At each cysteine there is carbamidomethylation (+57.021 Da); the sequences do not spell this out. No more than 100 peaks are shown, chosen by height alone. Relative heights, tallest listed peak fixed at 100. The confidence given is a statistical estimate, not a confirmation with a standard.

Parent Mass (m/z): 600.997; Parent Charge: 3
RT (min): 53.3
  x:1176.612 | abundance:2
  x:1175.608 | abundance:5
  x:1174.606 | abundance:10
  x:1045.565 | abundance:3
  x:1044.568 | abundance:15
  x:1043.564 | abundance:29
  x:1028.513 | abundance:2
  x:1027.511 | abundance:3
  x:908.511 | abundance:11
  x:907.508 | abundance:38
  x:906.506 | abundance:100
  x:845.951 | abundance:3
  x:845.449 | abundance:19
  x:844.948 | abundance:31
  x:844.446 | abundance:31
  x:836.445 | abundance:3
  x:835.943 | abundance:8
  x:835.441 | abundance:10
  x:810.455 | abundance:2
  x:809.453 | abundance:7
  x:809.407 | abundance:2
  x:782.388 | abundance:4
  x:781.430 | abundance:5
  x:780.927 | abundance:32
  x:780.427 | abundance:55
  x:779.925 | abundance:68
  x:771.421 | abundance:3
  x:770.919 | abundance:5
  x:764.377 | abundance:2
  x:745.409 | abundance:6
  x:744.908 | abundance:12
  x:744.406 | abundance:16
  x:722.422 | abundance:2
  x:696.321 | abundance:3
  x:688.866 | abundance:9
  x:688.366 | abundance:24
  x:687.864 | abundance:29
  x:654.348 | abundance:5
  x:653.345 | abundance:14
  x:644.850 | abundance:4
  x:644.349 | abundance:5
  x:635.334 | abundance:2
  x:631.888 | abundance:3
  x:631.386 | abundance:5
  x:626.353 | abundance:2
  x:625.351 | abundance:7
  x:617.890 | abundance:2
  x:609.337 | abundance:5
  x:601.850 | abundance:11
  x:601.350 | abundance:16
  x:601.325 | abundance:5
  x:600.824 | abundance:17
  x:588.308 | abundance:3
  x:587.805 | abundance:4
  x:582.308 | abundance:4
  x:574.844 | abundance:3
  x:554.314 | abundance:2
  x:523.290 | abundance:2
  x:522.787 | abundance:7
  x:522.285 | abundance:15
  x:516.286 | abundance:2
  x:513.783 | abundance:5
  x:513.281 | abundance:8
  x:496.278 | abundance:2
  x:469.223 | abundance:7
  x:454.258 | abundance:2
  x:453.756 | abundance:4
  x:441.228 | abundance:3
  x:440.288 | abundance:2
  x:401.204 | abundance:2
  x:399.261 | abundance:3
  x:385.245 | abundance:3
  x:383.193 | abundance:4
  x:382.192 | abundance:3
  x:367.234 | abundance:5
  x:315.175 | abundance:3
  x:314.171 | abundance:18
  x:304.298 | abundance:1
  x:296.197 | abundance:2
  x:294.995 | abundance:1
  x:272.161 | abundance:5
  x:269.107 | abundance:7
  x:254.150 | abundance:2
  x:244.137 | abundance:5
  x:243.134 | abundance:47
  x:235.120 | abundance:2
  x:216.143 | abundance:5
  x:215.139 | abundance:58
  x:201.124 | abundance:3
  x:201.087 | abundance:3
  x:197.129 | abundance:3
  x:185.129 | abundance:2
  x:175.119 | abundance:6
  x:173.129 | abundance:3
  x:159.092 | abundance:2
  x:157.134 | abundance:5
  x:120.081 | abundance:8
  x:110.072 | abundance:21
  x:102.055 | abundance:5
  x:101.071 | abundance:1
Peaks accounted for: 175.119 y1, 609.337 y5, 722.422 y6, 809.453 y7, 906.506 y8, 453.756 y8^2, 1043.564 y9, 522.285 y9^2, 1174.606 y10, 587.805 y10^2, 644.349 y11^2, 687.864 y12^2, 744.406 y13^2, 779.925 y14^2, 844.446 y15^2, 243.134 b2, 314.171 b3, 513.281 y9-H2O^2, 770.919 y14-H2O^2, 835.441 y15-H2O^2, 496.278 b5-H2O, 215.139 a2, 157.134 AL-CO internal, 173.129 LS-CO internal, 185.129 AL internal, 201.087 EA internal, 201.124 LS internal, 235.120 HP internal, 254.150 ALS-H2O internal, 269.107 MH internal, 272.161 ALS internal, 382.192 LMH internal, 385.245 ALSL internal, 401.204 EALS internal, 469.223 SLMH internal, 102.055 immonium E, 110.072 immonium H, 120.081 immonium F, 216.143 a2 M+1, 244.137 b2 M+1, 315.175 b3 M+1, 454.258 y8^2 M+1, 513.783 y9-H2O^2 M+1, 522.787 y9^2 M+1, 523.290 y9^2 M+2, 588.308 y10^2 M+1, 644.850 y11^2 M+1, 688.366 y12^2 M+1, 688.866 y12^2 M+2, 744.908 y13^2 M+1, 745.409 y13^2 M+2, 771.421 y14-H2O^2 M+1, 780.427 y14^2 M+1, 780.927 y14^2 M+2, 781.430 y14^2 M+3, 810.455 y7 M+1, 835.943 y15-H2O^2 M+1, 836.445 y15-H2O^2 M+2, 844.948 y15^2 M+1, 845.449 y15^2 M+2, 845.951 y15^2 M+3, 907.508 y8 M+1, 908.511 y8 M+2, 1044.568 y9 M+1, 1045.565 y9 M+2, 1175.608 y10 M+1, 1176.612 y10 M+2
Rank 1: IEALSLMHPSISFSLR
ID confidence: 99%
Close rivals: none in contention
Elemental formula: C81H133N21O23S
Theoretical neutral mass: 1799.9604 Da
Species: Homo sapiens
Measured neutral mass: 1799.969 Da
Residues whose order the peaks leave open: S12-L15

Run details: The analysed material came from Homo sapiens. The protein sample was treated with trypsin for digestion. The technique used to fragment the peptides was HCD.